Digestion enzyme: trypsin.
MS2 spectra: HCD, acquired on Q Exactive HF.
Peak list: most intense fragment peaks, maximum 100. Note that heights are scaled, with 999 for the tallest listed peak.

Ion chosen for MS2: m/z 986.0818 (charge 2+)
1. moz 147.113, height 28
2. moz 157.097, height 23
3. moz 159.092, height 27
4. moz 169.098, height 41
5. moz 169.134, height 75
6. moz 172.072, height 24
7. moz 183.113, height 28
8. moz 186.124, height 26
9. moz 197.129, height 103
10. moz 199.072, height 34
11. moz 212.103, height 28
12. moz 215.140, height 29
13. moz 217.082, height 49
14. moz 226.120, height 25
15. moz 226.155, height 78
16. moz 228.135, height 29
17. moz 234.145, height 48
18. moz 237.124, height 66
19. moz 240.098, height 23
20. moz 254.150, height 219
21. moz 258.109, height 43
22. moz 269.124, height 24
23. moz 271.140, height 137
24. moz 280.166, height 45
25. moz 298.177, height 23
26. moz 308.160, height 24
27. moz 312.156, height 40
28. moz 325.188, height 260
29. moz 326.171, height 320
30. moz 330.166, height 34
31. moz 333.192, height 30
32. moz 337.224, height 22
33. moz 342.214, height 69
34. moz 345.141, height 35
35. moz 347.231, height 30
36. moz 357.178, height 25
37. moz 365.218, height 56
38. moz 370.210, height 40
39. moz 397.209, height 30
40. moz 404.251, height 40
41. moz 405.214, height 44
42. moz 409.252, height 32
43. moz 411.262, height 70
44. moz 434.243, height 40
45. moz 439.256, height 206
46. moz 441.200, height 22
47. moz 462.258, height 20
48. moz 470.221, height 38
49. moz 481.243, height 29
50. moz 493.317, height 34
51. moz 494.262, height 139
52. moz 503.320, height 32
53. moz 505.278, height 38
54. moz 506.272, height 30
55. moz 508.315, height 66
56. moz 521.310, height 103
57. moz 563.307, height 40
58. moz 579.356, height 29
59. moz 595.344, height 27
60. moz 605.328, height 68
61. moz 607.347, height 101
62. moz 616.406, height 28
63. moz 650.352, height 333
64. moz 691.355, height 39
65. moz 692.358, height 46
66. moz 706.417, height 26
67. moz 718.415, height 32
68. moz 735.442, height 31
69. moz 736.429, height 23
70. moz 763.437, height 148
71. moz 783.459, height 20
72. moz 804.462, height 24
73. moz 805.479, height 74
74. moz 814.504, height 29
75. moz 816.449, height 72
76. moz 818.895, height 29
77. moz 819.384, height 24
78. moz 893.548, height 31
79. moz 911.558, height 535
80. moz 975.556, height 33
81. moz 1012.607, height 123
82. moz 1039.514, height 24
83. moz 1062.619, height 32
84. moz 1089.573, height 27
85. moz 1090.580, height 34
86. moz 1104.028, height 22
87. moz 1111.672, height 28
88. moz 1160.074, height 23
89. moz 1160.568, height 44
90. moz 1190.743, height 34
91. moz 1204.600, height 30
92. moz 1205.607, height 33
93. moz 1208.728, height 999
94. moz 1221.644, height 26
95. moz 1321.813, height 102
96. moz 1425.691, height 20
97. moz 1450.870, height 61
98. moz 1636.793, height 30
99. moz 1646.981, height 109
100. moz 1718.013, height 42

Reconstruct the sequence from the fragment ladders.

The precursor ion at m/z 986.0818 carries charge 2+, so its neutral mass is 1970.149 Da.

In the y series, reading runs from the C-terminus and begins at water plus a proton (19.018):
y1 147.113: +128.095 = K
y 404.251: +257.138 = a gap that may be E + K, or R + T (this step gives no order)
y 503.320: +99.069 = V
y 616.406: +113.086 = L/I
y 814.504: +198.098 = a gap that may be P + T (this step gives no order)
y 911.558: +97.054 = P
y 1012.607: +101.049 = T
y 1111.672: +99.065 = V
y 1208.728: +97.056 = P
y 1321.813: +113.085 = L/I
y 1646.981: +325.168 = an unresolved gap
y 1718.013: +71.032 = A
What remains between the final y ion and the whole peptide (MH+)? 253.14 = a gap that may be P + R (this step gives no order)

b ladder from the N-terminus, baseline proton = 1.007:
b1 157.097: +156.090 = V with the terminal +57.02
b2 254.150: +97.053 = P
b3 325.188: +71.038 = A
b5 521.310: +196.122 = a gap that may be P + V (this step gives no order)
b6 650.352: +129.042 = E
b7 763.437: +113.085 = L/I

The steps fix [+57.0215]-VPA<gap 196.122>ELPVTP<gap 198.098>LV<gap 257.138>K, where a mass stands for residues that they leave open. Each L may be isoleucine.

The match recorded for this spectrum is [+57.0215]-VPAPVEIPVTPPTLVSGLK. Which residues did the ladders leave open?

196.122: PV, 196.121 by calculation
198.098: PT, 198.100 by calculation
257.138: SGL, 257.138 by calculation
Peptide mass: 1970.145 Da (calculated).

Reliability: 0.90
Assigned peaks: y(1) 147.113, b(1) 157.097, PA internal 169.098, PV-CO internal 169.134, PV internal 197.129, TL internal 215.140, a(2) 226.155, b(2) 254.150, PVT-H2O internal 280.166, PVT internal 298.177, PVE-H2O internal 308.160, b(3) 325.188, PVE internal 326.171, PAPV internal 365.218, APVE internal 397.209, y(4) 404.251, IPVT internal 411.262, PVEI internal 439.256, a(5) 493.317, PAPVE internal 494.262, y(5) 503.320, PPTLV internal 508.315, b(5) 521.310, PPTLVS internal 595.344, PAPVEI internal 607.347, y(6) 616.406, b(6) 650.352, a(7) 735.442, b(7) 763.437, y(8) 814.504, y(9)-H2O 893.548, y(9) 911.558, y(10) 1012.607, y(11) 1111.672, y(12) 1208.728, y(13) 1321.813, y(16) 1646.981, y(17) 1718.013